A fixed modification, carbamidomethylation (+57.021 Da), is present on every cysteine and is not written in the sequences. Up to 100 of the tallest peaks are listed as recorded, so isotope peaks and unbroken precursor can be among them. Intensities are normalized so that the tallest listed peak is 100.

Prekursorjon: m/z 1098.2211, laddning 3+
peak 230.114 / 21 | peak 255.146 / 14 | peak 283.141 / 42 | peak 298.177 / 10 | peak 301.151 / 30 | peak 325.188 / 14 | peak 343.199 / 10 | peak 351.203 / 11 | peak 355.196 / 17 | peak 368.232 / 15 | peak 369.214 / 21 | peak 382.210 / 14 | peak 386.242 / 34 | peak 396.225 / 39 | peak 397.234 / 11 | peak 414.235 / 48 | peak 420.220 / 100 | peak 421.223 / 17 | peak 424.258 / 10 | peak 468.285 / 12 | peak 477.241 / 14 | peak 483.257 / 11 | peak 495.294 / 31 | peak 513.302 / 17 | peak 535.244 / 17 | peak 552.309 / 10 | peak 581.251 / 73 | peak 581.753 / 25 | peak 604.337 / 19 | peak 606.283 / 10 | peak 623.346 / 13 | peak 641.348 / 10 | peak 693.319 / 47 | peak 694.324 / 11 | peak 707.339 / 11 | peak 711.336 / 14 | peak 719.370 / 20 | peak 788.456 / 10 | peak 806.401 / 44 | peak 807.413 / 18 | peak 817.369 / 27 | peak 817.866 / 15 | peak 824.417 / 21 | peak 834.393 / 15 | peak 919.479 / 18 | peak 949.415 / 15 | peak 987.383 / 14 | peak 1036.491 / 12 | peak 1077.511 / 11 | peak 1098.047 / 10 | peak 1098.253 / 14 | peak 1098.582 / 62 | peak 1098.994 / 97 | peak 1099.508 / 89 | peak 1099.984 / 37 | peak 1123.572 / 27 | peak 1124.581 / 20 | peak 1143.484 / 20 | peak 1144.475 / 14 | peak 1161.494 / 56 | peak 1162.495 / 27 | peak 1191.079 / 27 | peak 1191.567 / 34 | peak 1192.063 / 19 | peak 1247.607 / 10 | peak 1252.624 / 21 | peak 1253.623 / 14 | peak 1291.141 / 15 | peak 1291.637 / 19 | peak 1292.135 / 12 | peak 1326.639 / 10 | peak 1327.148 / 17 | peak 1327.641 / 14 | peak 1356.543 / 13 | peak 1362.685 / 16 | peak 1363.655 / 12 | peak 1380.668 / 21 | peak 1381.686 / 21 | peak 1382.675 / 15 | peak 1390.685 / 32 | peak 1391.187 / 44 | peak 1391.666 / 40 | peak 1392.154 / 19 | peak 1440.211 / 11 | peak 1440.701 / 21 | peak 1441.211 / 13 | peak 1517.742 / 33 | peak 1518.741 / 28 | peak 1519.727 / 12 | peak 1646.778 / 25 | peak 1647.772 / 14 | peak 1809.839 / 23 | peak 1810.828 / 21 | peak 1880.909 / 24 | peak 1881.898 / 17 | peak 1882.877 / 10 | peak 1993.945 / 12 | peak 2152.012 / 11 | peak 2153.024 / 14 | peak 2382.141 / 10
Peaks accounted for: b3 = 230.114 | b4-H2O = 283.141 | b4 = 301.151 | GTAL internal = 343.199 | a5 = 386.242 | b5-H2O = 396.225 | b5 = 414.235 | y4 = 420.220 | y4 13C = 421.223 | b6-H2O = 495.294 | b6 = 513.302 | y5 = 535.244 | b7-H2O = 552.309 | y6 = 606.283 | b8-H2O = 623.346 | y7 = 693.319 | y7 13C = 694.324 | y8 = 806.401 | y9 = 919.479 | y11 = 1123.572 | y11 13C = 1124.581 | y23 2+ = 1191.079 | y24 2+ = 1247.607 | y12 = 1252.624 | y12 13C = 1253.623 | y25 2+ = 1291.141 | y25 2+ 13C = 1291.637 | y25 2+ 13C2 = 1292.135 | y26 2+ = 1326.639 | y26 2+ 13C = 1327.148 | y26 2+ 13C2 = 1327.641 | y13-H2O = 1362.685 | y13-NH3 = 1363.655 | y13 = 1380.668 | y28-H2O 2+ = 1381.686 | y28 2+ = 1390.685 | y28 2+ 13C = 1391.187 | y29 2+ = 1440.211 | y29 2+ 13C = 1440.701 | y29 2+ 13C2 = 1441.211 | y14 = 1517.742 | y14 13C = 1518.741 | y15 = 1646.778 | y15 13C = 1647.772 | y16 = 1809.839 | y16 13C = 1810.828 | y17 = 1880.909 | y17 13C = 1881.898 | y18 = 1993.945 | y20 = 2152.012 | y20 13C = 2153.024
Peptide matches:
- AGTALVGAASIGTAGTLAYEHQEGFILSADGSTR - confident, 99%
Chemical formula: C142H226N40O50 | Calculated mass: 3291.6371 Da | Precursor error: +1.3 ppm | Intensity explained: 52% | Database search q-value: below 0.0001 | Precursor neutral mass: 3291.641 Da | Residues whose order the peaks leave open: A1-T3, G7-A8, G12-A14, G15-T16, G24-F25, G31-R34
Further peaks fit a co-eluting peptide: VTFTDFLPDPDDDDCLRR (2+), giving y4 = 604.337 | b6 = 711.336 | b7 = 824.417 | y6 = 834.393 | y7 = 949.415 | y9 = 1161.494

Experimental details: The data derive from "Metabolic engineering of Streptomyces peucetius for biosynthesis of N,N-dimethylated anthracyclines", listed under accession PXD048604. The sample analysed here came from Streptomyces peucetius subsp. caesius. The peptides come from proteins digested with trypsin. Fragment spectra were generated by HCD and measured on Q Exactive HF.